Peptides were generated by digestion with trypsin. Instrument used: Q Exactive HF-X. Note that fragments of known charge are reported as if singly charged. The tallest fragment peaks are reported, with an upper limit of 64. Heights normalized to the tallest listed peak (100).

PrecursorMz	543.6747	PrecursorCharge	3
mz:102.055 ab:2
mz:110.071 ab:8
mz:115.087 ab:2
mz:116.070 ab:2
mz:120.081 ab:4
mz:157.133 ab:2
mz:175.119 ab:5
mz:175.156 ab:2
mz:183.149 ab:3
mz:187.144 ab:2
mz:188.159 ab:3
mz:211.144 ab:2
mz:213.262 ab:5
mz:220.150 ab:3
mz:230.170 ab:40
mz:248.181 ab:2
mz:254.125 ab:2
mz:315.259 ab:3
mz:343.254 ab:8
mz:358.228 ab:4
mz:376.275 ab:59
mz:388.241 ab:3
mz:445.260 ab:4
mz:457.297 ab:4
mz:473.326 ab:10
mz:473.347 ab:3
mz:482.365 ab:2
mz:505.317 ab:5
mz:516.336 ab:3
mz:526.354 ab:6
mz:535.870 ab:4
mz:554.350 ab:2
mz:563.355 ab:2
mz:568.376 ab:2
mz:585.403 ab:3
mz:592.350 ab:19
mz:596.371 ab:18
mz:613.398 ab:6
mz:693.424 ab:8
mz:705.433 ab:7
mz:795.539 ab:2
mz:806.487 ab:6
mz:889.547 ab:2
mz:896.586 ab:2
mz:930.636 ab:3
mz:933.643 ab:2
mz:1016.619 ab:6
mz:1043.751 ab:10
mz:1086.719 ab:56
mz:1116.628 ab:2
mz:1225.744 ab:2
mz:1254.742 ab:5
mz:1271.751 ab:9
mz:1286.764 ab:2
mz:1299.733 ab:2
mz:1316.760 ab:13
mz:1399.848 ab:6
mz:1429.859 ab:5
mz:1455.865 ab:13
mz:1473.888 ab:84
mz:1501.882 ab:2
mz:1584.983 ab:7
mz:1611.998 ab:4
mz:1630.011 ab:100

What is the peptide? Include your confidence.
  [+229.1629]-LNRPLTLSEK[+229.1629] (confidence 0.99)

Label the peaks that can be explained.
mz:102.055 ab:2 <immonium E>
mz:110.071 ab:8 <unassigned>
mz:115.087 ab:2 <unassigned>
mz:116.070 ab:2 <unassigned>
mz:120.081 ab:4 <unassigned>
mz:157.133 ab:2 <unassigned>
mz:175.119 ab:5 <unassigned>
mz:175.156 ab:2 <unassigned>
mz:183.149 ab:3 <unassigned>
mz:187.144 ab:2 <unassigned>
mz:188.159 ab:3 <unassigned>
mz:211.144 ab:2 <unassigned>
mz:213.262 ab:5 <unassigned>
mz:220.150 ab:3 <unassigned>
mz:230.170 ab:40 <cleaved tag>
mz:248.181 ab:2 <unassigned>
mz:254.125 ab:2 <unassigned>
mz:315.259 ab:3 <a_1>
mz:343.254 ab:8 <b_1>
mz:358.228 ab:4 <unassigned>
mz:376.275 ab:59 <y_1>
mz:388.241 ab:3 <unassigned>
mz:445.260 ab:4 <unassigned>
mz:457.297 ab:4 <b_2>
mz:473.326 ab:10 <unassigned>
mz:473.347 ab:3 <unassigned>
mz:482.365 ab:2 <unassigned>
mz:505.317 ab:5 <y_2>
mz:516.336 ab:3 <unassigned>
mz:526.354 ab:6 <unassigned>
mz:535.870 ab:4 <unassigned>
mz:554.350 ab:2 <unassigned>
mz:563.355 ab:2 <unassigned>
mz:568.376 ab:2 <unassigned>
mz:585.403 ab:3 <a_3>
mz:592.350 ab:19 <y_3>
mz:596.371 ab:18 <b_3-NH3>
mz:613.398 ab:6 <b_3>
mz:693.424 ab:8 <b_4-NH3>
mz:705.433 ab:7 <y_4>
mz:795.539 ab:2 <unassigned>
mz:806.487 ab:6 <y_5>
mz:889.547 ab:2 <unassigned>
mz:896.586 ab:2 <unassigned>
mz:930.636 ab:3 <unassigned>
mz:933.643 ab:2 <unassigned>
mz:1016.619 ab:6 <y_7>
mz:1043.751 ab:10 <unassigned>
mz:1086.719 ab:56 <unassigned>
mz:1116.628 ab:2 <unassigned>
mz:1225.744 ab:2 <unassigned>
mz:1254.742 ab:5 <unassigned>
mz:1271.751 ab:9 <unassigned>
mz:1286.764 ab:2 <y_9>
mz:1299.733 ab:2 <unassigned>
mz:1316.760 ab:13 <unassigned>
mz:1399.848 ab:6 <unassigned>
mz:1429.859 ab:5 <unassigned>
mz:1455.865 ab:13 <unassigned>
mz:1473.888 ab:84 <unassigned>
mz:1501.882 ab:2 <unassigned>
mz:1584.983 ab:7 <unassigned>
mz:1611.998 ab:4 <unassigned>
mz:1630.011 ab:100 <unassigned>

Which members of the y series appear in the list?
y1, y2, y3, y4, y5, y7 and y9.

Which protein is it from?
Aconitate hydratase, mitochondrial (ACO2, Q99798), residues 59 to 68.